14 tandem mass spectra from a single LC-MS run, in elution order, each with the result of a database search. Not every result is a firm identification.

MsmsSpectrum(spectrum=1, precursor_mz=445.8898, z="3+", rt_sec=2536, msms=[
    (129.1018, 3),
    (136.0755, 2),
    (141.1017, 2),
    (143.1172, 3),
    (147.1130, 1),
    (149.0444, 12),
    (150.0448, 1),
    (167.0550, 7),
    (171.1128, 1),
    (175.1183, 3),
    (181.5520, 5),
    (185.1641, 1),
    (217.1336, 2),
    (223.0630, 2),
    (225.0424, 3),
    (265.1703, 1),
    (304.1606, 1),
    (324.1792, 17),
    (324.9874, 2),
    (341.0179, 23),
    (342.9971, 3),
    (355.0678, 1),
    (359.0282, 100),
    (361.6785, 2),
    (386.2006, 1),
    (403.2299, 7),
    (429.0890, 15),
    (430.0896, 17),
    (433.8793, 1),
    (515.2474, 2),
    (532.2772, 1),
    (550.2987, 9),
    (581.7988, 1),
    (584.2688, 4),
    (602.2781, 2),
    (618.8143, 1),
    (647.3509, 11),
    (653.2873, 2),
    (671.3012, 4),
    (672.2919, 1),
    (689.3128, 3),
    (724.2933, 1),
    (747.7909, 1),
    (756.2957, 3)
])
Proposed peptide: KE(cam)AESSPFVER (doubtful, 35%); KEAE(cam)SSPFVER (doubtful, 15%); (cam)-KEAESSPFVER (doubtful, 10%); K(cam)EAESSPFVER (doubtful, 10%)
The doubt is over which residue is modified.
Fragment annotation, taking the likeliest candidate:
| m/z | ion |
|---|---|
| 324.18 | y5++ |
| 647.35 | y5+ |
| 550.30 | y4+ |
| 403.23 | y3+ |
| 584.27 | b5-H2O+ |
| 671.30 | b6-H2O+ |
| 689.31 | b6+ |
| 175.12 | y1+ |
| 515.25 | b4+ |
| 602.28 | b5+ |
| 304.16 | y2+ |
| 386.20 | b3+ |

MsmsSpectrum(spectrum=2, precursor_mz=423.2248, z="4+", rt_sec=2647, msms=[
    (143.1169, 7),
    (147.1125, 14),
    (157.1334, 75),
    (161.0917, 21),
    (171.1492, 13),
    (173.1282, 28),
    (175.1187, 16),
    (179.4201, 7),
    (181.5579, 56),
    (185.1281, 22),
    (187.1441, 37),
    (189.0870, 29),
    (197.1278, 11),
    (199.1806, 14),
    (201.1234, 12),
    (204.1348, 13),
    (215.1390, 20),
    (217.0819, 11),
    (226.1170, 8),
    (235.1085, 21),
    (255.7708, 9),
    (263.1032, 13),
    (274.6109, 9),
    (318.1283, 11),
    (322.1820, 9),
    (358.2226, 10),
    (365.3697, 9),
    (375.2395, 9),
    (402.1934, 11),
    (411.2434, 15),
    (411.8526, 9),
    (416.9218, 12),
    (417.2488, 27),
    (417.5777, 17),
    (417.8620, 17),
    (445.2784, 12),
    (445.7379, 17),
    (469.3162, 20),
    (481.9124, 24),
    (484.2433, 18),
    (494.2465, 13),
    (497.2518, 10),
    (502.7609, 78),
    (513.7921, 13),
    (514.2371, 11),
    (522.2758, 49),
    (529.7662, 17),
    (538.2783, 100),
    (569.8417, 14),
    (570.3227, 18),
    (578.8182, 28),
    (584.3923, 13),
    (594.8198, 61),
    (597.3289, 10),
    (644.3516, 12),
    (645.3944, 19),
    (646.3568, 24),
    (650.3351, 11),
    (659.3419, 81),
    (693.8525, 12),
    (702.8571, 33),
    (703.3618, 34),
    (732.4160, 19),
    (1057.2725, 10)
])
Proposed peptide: ALTSELANARDESK(cam)K (doubtful, 35%); ALTSELANARDE(cam)SKK (doubtful, 20%); ALTSELANARD(cam)ESKK (doubtful, 15%); ALTSELANARDESKK(cam) (doubtful, 5%)
The doubt is over which residue is modified.
Fragment annotation, taking the likeliest candidate:
| m/z | ion |
|---|---|
| 538.28 | y9++ |
| 659.34 | y11++ |
| 502.76 | y8++ |
| 157.13 | a2+ |
| 594.82 | y10++ |
| 187.14 | internal LT-CO |
| 703.36 | y12++ M+1 |
| 702.86 | y12++ |
| 189.09 | internal TS |
| 185.13 | b2+ |
| 161.09 | internal TS-CO |
| 215.14 | internal LT |
| 484.24 | b5-H2O+ |
| 445.74 | y7++ |
| 529.77 | y9-NH3++ |
| 147.11 | y1+ |
| 494.25 | y8-NH3++ |
| 693.85 | y12-H2O++ |
| 217.08 | internal SE |
| 650.34 | y11-H2O++ |
| 318.13 | internal TSE |
| 197.13 | internal LT-H2O |
| 597.33 | b6-H2O+ |

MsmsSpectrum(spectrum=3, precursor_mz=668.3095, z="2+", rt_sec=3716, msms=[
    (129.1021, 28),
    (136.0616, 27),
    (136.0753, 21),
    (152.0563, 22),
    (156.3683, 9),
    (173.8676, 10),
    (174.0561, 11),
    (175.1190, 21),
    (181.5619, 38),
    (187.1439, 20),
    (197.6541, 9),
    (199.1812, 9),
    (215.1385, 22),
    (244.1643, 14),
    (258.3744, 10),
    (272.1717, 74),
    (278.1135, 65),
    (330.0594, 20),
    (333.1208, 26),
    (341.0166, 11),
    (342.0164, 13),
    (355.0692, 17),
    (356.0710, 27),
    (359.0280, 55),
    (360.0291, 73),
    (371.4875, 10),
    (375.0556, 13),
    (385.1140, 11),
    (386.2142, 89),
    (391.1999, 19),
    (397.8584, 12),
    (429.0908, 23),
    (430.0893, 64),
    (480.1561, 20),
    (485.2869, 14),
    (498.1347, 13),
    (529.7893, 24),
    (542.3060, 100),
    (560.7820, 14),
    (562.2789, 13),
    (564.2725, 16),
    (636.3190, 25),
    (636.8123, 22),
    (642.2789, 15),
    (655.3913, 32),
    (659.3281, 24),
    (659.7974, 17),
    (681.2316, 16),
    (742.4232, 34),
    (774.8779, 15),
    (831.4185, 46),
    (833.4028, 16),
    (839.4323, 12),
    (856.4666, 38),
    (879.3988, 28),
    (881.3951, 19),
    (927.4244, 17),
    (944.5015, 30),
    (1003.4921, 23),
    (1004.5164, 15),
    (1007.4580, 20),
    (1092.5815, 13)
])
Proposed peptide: NW(diox)M(ox)NSLGVNPR (fairly confident, 90%)
Elemental formula: C55H86N18O19S
Theoretical neutral mass: 1334.6037 Da
Backbone bonds with an ion: 9 of 10
Protein: Plastin-2 (Lcp1, Q61233)
Protein positions: 402-412
Fragment annotation:
| m/z | ion |
|---|---|
| 542.31 | y5+ |
| 386.21 | y3+ |
| 272.17 | y2+ |
| 856.47 | y8+ |
| 742.42 | y7+ |
| 655.39 | y6+ |
| 333.12 | b2+ |
| 1003.49 | y9+ |
| 175.12 | y1+ |
| 480.16 | b3+ |
| 659.80 | precursor-NH3++ |
| 681.23 | b5+ |
| 485.29 | y4+ |
| 839.43 | y8-NH3+ |

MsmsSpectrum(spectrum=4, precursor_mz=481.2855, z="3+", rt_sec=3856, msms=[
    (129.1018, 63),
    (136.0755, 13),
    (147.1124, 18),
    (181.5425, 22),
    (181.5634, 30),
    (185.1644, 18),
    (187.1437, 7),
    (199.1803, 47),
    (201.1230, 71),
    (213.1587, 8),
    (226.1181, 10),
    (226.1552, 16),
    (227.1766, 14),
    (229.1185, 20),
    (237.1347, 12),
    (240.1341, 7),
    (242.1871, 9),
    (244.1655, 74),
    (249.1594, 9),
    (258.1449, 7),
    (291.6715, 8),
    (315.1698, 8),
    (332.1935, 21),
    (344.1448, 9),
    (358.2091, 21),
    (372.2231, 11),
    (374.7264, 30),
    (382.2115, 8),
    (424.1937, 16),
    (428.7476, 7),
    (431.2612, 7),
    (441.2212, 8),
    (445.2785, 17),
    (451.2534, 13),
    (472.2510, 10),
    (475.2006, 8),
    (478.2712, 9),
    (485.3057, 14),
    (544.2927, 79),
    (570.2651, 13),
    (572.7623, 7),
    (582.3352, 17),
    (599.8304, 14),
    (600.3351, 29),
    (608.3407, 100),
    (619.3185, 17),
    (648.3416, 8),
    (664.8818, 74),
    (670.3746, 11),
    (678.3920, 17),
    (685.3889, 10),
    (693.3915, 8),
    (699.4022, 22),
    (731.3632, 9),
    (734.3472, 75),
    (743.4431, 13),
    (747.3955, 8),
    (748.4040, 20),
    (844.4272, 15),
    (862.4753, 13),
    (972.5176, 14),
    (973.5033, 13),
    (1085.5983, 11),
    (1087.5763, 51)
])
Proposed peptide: IIKPQYVDQIPK (confident, 99%)
Elemental formula: C68H112N16O18
Theoretical neutral mass: 1440.8341 Da
Backbone bonds with an ion: 9 of 11
Protein: ATP-binding cassette sub-family E member 1 (Abce1, P61222)
Protein positions: 167-178
Fragment annotation:
| m/z | ion |
|---|---|
| 608.34 | y10++ |
| 544.29 | y9++ |
| 664.88 | y11++ |
| 244.17 | y2+ |
| 129.10 | y1-H2O+ |
| 1087.58 | y9+ |
| 199.18 | a2+ |
| 600.34 | y5+ |
| 699.40 | y6+ |
| 147.11 | y1+ |
| 226.16 | y2-H2O+ |
| 599.83 | y10-NH3++ |
| 972.52 | y8-H2O+ |
| 485.31 | y4+ |
| 227.18 | b2+ |
| 136.08 | Imm-Y |
| 973.50 | y8-NH3+ |
| 743.44 | b6+ |
| 1085.60 | b9+ |
| 372.22 | b6++ |
| 226.12 | internal PQ |
| 242.19 | internal IK |

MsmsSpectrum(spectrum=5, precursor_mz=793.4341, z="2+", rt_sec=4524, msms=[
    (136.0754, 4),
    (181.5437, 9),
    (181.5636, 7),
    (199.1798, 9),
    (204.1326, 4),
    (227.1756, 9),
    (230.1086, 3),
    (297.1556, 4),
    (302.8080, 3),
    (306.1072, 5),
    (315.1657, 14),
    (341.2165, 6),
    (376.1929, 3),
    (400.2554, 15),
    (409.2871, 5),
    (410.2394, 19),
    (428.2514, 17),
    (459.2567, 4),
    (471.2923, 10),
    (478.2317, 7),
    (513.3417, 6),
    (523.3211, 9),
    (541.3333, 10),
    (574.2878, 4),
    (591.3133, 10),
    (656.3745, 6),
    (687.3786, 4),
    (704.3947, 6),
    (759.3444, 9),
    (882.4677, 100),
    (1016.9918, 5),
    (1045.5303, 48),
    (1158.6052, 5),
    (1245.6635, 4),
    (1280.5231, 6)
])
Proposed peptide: no peptide assigned

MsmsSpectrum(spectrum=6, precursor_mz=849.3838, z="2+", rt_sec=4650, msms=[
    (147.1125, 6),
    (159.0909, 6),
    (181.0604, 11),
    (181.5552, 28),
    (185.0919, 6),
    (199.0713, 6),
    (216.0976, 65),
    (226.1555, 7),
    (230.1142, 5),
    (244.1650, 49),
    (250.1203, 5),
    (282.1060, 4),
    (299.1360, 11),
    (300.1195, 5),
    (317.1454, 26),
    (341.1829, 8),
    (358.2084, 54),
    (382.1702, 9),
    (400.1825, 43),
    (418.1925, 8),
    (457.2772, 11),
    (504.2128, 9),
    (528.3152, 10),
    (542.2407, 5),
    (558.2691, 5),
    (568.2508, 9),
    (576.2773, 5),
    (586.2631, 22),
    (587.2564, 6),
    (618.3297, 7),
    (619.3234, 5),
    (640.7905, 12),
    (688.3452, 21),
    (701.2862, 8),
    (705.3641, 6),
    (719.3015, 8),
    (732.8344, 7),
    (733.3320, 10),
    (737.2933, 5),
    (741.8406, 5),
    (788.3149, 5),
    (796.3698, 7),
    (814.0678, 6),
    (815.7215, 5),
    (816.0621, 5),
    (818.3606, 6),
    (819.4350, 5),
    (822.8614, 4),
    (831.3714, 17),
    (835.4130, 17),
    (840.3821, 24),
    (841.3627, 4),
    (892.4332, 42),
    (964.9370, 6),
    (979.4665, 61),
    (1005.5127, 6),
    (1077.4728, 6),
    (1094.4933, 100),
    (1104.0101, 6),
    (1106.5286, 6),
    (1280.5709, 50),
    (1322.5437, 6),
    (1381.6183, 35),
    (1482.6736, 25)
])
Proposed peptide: SQTTWDSGFC(cam)AVNPK (confident, 99%)
Elemental formula: C73H108N20O25S
Theoretical neutral mass: 1696.7515 Da
Backbone bonds with an ion: 13 of 14
Protein: Coronin-1A (Coro1a, O89053)
Protein positions: 31-45
Fragment annotation:
| m/z | ion |
|---|---|
| 1094.49 | y10+ |
| 216.10 | b2+ |
| 979.47 | y9+ |
| 358.21 | y3+ |
| 1280.57 | y11+ |
| 244.17 | y2+ |
| 400.18 | b4-H2O+ |
| 892.43 | y8+ |
| 1381.62 | y12+ |
| 317.15 | b3+ |
| 1482.67 | y13+ |
| 840.38 | precursor-H2O++ |
| 586.26 | b5-H2O+ |
| 688.35 | y6+ |
| 835.41 | y7+ |
| 640.79 | y11++ |
| 457.28 | y4+ |
| 299.14 | b3-H2O+ |
| 528.32 | y5+ |
| 733.33 | y13-H2O++ M+1 |
| 504.21 | internal TTWD |
| 418.19 | b4+ |
| 701.29 | b6-H2O+ |
| 341.18 | y3-NH3+ |
| 719.30 | b6+ |
| 732.83 | y13-H2O++ |
| 226.16 | y2-H2O+ |
| 1077.47 | y10-NH3+ |
| 1322.54 | b12-H2O+ |
| 199.07 | b2-NH3+ |
| 147.11 | y1+ |
| 159.09 | Imm-W |
| 741.84 | y13++ |
| 300.12 | b3-NH3+ |
| 788.31 | b7-H2O+ |
| 230.11 | internal QT |

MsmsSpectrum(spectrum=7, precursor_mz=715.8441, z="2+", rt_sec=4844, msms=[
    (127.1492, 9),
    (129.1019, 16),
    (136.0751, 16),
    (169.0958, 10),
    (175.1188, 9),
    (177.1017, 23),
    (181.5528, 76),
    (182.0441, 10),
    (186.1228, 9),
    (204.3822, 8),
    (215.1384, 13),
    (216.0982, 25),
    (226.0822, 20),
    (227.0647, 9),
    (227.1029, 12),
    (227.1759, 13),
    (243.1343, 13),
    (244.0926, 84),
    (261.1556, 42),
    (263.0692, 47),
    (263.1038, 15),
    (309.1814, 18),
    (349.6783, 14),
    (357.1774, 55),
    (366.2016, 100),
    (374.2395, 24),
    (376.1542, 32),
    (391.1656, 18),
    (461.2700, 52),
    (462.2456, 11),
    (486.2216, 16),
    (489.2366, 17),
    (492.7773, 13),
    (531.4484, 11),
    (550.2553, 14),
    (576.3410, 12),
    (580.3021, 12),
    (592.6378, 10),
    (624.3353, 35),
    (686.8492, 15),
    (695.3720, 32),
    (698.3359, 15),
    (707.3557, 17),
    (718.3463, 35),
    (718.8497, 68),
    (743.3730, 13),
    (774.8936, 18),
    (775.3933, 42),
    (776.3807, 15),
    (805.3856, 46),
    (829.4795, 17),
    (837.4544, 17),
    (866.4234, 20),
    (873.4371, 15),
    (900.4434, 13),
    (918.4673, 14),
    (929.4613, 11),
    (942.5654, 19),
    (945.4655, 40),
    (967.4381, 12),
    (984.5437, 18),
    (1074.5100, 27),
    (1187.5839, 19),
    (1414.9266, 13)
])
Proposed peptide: NELESYAYSLKN (confident, 99%)
Elemental formula: C63H95N15O23
Theoretical neutral mass: 1429.6725 Da
Backbone bonds with an ion: 8 of 11
Protein: Endoplasmic reticulum chaperone BiP (Hspa5, P20029)
Protein positions: 564-575
Fragment annotation:
| m/z | ion |
|---|---|
| 244.09 | b2+ |
| 357.18 | b3+ |
| 461.27 | y4+ |
| 261.16 | y2+ |
| 945.47 | y8+ |
| 624.34 | y5+ |
| 695.37 | y6+ |
| 1074.51 | y9+ |
| 216.10 | a2+ |
| 374.24 | y3+ |
| 226.08 | b2-H2O+ |
| 1187.58 | y10+ |
| 486.22 | b4+ |
| 136.08 | Imm-Y |
| 227.06 | b2-NH3+ |

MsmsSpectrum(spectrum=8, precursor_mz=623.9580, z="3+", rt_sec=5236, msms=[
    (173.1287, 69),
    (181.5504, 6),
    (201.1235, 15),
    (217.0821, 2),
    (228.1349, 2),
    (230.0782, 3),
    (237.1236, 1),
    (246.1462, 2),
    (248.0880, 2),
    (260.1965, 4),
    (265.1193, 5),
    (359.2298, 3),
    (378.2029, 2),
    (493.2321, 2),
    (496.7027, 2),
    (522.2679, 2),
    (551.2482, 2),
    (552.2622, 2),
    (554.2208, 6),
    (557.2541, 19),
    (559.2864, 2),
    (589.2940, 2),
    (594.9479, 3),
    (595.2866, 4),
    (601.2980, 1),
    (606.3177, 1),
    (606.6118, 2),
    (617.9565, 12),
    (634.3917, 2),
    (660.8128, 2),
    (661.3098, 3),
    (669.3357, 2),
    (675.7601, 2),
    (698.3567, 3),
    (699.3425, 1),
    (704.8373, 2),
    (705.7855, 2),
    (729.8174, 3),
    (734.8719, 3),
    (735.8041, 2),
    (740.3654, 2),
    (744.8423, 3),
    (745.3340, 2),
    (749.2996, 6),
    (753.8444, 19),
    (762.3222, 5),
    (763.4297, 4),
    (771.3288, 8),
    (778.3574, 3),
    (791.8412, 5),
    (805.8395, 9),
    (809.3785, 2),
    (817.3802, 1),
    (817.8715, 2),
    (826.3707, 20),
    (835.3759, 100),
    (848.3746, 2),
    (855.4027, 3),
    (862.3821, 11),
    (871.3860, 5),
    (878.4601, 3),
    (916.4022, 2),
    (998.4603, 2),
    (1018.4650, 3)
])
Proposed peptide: SIYGEKFEDENFILK with a calcium ion in place of two protons (+37.947 Da); the site is not settled (fairly confident, 90%)
Protein: Peptidyl-prolyl cis-trans isomerase A (Ppia, P17742)
Protein positions: 77-91
Fragment annotation:
| m/z | ion |
|---|---|
| 835.38 | y13++ |
| 173.13 | a2+ |
| 826.37 | y13-H2O++ |
| 753.84 | y12++ |
| 557.25 | y13+++ |
| 201.12 | b2+ |
| 617.96 | precursor-H2O+++ |
| 862.38 | b14++ |
| 805.84 | b13++ |
| 749.30 | b12++ |
| 554.22 | b9++ |
| 260.20 | y2+ |
| 595.29 | y14+++ M+1 |
| 763.43 | y6+ |
| 744.84 | y12-H2O++ |
| 594.95 | y14+++ |
| 661.31 | y10++ M+1 |
| 878.46 | y7+ |
| 634.39 | y5+ |
| 496.70 | b8++ |
| 660.81 | y10++ |
| 745.33 | y12-NH3++ |
| 675.76 | b11++ |

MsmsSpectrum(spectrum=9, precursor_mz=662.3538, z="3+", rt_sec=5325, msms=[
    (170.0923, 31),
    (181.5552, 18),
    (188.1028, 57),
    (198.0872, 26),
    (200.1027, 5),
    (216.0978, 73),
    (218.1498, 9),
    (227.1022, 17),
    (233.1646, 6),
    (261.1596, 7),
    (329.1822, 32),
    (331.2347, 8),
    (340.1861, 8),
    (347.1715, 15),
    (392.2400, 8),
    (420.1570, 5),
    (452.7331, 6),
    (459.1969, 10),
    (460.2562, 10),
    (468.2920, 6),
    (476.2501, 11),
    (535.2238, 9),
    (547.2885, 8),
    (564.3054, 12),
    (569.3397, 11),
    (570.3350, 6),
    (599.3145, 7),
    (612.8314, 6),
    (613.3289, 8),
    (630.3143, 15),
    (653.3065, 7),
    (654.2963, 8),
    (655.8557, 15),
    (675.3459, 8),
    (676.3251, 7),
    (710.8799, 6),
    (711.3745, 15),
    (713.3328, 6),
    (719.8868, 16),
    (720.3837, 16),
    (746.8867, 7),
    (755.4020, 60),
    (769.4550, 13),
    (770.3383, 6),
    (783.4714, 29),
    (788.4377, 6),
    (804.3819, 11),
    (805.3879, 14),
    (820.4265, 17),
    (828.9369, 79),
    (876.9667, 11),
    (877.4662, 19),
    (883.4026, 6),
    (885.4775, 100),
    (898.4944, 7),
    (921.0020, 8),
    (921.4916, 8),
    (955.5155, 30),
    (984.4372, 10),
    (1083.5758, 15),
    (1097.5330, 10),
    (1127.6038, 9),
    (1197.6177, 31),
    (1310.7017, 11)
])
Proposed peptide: (cam)-SALFAQINQGESITHALK (fairly confident, 85%)
Elemental formula: C87H141N25O28
Theoretical neutral mass: 1984.0378 Da
Backbone bonds with an ion: 14 of 17
Protein: Adenylyl cyclase-associated protein 1 (Cap1, P40124)
Protein positions: 254-271
Fragment annotation:
| m/z | ion |
|---|---|
| 885.48 | y16++ |
| 828.94 | y15++ |
| 216.10 | b2+ |
| 755.40 | y14++ |
| 188.10 | a2+ |
| 329.18 | b3+ |
| 1197.62 | y11+ |
| 955.52 | y9+ |
| 198.09 | b2-H2O+ |
| 877.47 | y16-NH3++ M+1 |
| 820.43 | y15-NH3++ |
| 720.38 | y13++ M+1 |
| 719.89 | y13++ |
| 711.37 | y13-NH3++ |
| 347.17 | internal FAQ |
| 1083.58 | y10+ |
| 655.86 | y12++ |
| 769.46 | y7+ |
| 476.25 | b4+ |
| 1310.70 | y12+ |
| 569.34 | y5+ |
| 876.97 | y16-NH3++ |
| 460.26 | internal LFAQ |
| 675.35 | b6+ |
| 921.00 | y17++ |
| 547.29 | b5+ |
| 331.23 | y3+ |
| 599.31 | y11++ |
| 746.89 | y14-NH3++ |
| 898.49 | y8+ |
| 261.16 | internal LF |
| 788.44 | b7+ |
| 468.29 | y4+ |
| 233.16 | internal LF-CO |
| 710.88 | y13-H2O++ |
| 200.10 | internal AQ |

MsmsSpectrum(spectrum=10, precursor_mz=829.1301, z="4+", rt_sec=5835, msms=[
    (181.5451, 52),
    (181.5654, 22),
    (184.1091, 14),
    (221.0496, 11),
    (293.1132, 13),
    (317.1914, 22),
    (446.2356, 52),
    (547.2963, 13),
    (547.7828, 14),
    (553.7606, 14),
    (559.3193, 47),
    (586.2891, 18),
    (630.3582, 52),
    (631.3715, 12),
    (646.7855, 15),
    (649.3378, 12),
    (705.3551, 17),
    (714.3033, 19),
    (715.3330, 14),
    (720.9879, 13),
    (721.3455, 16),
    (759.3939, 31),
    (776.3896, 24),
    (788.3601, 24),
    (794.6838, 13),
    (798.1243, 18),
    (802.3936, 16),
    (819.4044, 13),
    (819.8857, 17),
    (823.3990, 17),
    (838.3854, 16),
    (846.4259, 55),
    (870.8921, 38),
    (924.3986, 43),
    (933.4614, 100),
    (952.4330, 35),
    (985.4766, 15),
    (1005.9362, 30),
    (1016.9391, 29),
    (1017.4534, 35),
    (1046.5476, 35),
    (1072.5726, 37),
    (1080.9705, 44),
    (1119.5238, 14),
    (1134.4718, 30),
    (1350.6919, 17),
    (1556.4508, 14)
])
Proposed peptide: AKVDEFP(ox)LC(cam)GHM(ox)VSDEYEQLSSEALEAAR (doubtful, 15%); AKVDEFPLC(cam)GH(ox)M(ox)VSDEYEQLSSEALEAAR (doubtful, 15%)
The doubt is over which residue is modified.
Fragment annotation, taking the likeliest candidate:
| m/z | ion |
|---|---|
| 933.46 | y9+ |
| 846.43 | y8+ |
| 630.36 | y6+ |
| 446.24 | y4+ |
| 559.32 | y5+ |
| 924.40 | b16++ |
| 1046.55 | y10+ |
| 759.39 | y7+ |
| 1134.47 | b19++ |
| 1005.94 | b17++ |
| 317.19 | y3+ |
| 1119.52 | y20++ |
| 293.11 | internal EY |

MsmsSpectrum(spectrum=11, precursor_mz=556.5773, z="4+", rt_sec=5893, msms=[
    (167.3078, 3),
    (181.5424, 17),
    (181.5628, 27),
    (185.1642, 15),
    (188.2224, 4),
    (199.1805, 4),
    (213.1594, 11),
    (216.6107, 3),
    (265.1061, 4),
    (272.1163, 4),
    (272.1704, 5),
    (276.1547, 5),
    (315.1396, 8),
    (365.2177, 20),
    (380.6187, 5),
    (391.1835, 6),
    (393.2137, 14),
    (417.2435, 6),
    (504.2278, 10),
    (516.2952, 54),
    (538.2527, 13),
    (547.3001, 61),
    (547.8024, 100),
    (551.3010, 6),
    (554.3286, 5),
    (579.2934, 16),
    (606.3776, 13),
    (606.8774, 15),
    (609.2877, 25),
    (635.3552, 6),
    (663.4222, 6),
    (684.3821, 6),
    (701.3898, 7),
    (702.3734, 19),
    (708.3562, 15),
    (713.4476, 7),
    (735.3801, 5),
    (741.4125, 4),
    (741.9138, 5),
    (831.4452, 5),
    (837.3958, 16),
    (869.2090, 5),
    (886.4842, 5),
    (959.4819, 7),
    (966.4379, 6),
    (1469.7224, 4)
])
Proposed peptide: EHALLAYTLGVK(cam)QLIVGVNK (doubtful, 35%)
Fragment annotation:
| m/z | ion |
|---|---|
| 606.88 | y11++ M+1 |
| 606.38 | y11++ |
| 713.45 | y13++ |
| 635.36 | b6+ |
| 417.24 | y4+ |
| 741.91 | b13++ M+1 |
| 741.41 | b13++ |

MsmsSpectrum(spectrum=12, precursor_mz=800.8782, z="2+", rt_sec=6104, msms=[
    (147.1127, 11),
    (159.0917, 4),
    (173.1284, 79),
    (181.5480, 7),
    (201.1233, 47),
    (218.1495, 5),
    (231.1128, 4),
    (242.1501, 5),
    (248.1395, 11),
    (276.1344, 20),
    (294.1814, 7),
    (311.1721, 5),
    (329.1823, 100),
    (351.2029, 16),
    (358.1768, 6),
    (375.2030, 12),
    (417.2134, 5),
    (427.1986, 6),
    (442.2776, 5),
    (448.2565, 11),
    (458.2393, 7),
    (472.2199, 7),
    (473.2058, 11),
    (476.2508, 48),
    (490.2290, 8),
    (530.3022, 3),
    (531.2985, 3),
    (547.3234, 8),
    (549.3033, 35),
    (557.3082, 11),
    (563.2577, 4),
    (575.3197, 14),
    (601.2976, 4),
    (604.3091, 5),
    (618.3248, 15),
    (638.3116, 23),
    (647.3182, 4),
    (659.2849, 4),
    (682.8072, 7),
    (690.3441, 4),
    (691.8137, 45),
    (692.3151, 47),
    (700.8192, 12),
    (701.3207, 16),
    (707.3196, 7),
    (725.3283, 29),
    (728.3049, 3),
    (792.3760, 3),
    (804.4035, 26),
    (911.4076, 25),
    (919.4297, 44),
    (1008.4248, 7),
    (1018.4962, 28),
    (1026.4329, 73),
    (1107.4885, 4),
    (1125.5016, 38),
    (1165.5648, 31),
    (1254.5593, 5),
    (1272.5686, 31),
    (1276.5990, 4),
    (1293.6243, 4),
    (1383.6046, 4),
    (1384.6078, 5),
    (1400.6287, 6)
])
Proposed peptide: SIQFVDW(ox)C(cam)PTGFK (leaning, 65%); SIQFVDWC(cam)P(ox)TGFK (doubtful, 10%)
The doubt is over which residue is modified.
Fragment annotation, taking the likeliest candidate:
| m/z | ion |
|---|---|
| 329.18 | b3+ |
| 173.13 | a2+ |
| 1026.43 | y8+ |
| 476.25 | b4+ |
| 201.12 | b2+ |
| 692.32 | y11-H2O++ M+1 |
| 691.81 | y11-H2O++ |
| 1125.50 | y9+ |
| 549.30 | y5+ |
| 1272.57 | y10+ |
| 911.41 | y7+ |
| 276.13 | internal QF |
| 351.20 | y3+ |
| 701.32 | y11++ M+1 |
| 575.32 | b5+ |
| 375.20 | internal QFV |
| 700.82 | y11++ |
| 147.11 | y1+ |
| 248.14 | internal QF-CO |
| 448.26 | a4+ |
| 557.31 | b5-H2O+ |
| 547.32 | a5+ |
| 490.23 | internal QFVD |
| 458.24 | b4-H2O+ |
| 1008.42 | y8-H2O+ |
| 294.18 | y2+ |
| 1400.63 | y11+ |
| 1384.61 | y11-NH3+ M+1 |
| 242.15 | internal IQ |
| 311.17 | b3-H2O+ |
| 1254.56 | y10-H2O+ |
| 159.09 | Imm-W |
| 563.26 | y9++ |
| 1383.60 | y11-NH3+ |
| 690.34 | b6+ |
| 1107.49 | y9-H2O+ |

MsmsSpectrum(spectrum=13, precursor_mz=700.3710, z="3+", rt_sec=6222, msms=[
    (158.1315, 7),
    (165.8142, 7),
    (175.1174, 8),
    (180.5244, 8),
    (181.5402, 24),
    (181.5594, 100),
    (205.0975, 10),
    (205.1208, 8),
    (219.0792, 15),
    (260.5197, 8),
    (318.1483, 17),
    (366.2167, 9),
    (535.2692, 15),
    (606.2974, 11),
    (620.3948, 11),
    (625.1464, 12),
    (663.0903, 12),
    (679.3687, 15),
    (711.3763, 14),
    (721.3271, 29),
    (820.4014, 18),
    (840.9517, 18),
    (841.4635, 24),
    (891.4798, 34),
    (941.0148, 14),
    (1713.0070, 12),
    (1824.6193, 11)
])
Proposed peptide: M(ox)AVTFIGNSTAIQELFK(cam)R (doubtful, 35%)
Fragment annotation:
| m/z | ion |
|---|---|
| 891.48 | y15++ |
| 840.95 | y14++ |
| 318.15 | b3+ |
| 219.08 | b2+ |
| 941.01 | y16++ |
| 366.22 | y5-H2O++ |
| 175.12 | y1+ |

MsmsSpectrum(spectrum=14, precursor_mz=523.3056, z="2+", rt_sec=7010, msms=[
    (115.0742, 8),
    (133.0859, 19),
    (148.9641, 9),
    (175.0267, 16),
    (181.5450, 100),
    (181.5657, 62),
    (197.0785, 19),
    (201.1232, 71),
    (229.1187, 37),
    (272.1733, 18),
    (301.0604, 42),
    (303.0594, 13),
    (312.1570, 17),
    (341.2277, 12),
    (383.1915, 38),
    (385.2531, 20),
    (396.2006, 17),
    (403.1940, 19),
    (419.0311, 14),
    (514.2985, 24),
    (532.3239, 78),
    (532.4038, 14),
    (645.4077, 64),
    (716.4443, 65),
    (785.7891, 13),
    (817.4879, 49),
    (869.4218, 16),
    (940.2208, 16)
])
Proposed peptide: DLTALFLPR (confident, 99%)
Elemental formula: C49H80N12O13
Theoretical neutral mass: 1044.5968 Da
Backbone bonds with an ion: 6 of 8
Protein: Protein flightless-1 homolog (Flii, Q9JJ28)
Protein positions: 876-884
Fragment annotation:
| m/z | ion |
|---|---|
| 532.32 | y4+ |
| 201.12 | a2+ |
| 716.44 | y6+ |
| 645.41 | y5+ |
| 817.49 | y7+ |
| 383.19 | b4-H2O+ |
| 229.12 | b2+ |
| 514.30 | precursor-H2O++ |
| 385.25 | y3+ |
| 272.17 | y2+ |
| 312.16 | b3-H2O+ |

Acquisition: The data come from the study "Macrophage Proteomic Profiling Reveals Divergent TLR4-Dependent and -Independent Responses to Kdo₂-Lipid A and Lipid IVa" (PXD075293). Taxonomy: Mus musculus. Sample conditions: strain: immortalized bone-marrow-derived macrophages (iBMDM); material: cells; genotype: wild type; treatment: Pam3CSK4 priming then transfected Kdo2-lipid A (double stimulation); time: 6 h priming then 24 h transfection. Protease for the digest: trypsin. The peptide ions were fragmented by HCD; the mass spectrometer was LTQ Orbitrap Elite.